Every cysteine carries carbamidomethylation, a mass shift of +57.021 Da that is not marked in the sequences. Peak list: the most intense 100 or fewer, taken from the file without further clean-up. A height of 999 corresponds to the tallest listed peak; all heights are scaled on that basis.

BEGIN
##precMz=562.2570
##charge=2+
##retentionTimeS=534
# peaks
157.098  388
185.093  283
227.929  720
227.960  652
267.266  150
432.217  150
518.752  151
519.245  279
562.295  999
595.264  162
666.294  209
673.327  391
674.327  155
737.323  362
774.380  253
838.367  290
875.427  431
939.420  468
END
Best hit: SPTTAM[+15.9949]SEGAR
Match probability: 99%
Modified residues: oxidation on M6
Calculated monoisotopic mass: 1122.4975 Da
Mass error: +1.7 ppm
Bonds covered: 6 of 10
Specificity: one end was not made by the enzyme
Residues whose order the peaks leave open: S1-P2, E8-R11
Fragment ions: 432.217 [y4]; 519.245 [y5]; 666.294 [y6]; 737.323 [y7]; 838.367 [y8]; 939.420 [y9]; 185.093 [b2]; 673.327 [y7-CH4SO]; 157.098 [a2]; 674.327 [y7-CH4SO M+1]

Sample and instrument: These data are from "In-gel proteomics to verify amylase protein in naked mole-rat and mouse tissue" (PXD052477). Species listed for the study: Mus musculus and Heterocephalus glaber. Recorded for this sample: extract: in-gel tryptic digest. Enzyme: trypsin. Spectra were acquired by HCD fragmentation; the instrument was Orbitrap Exploris 480.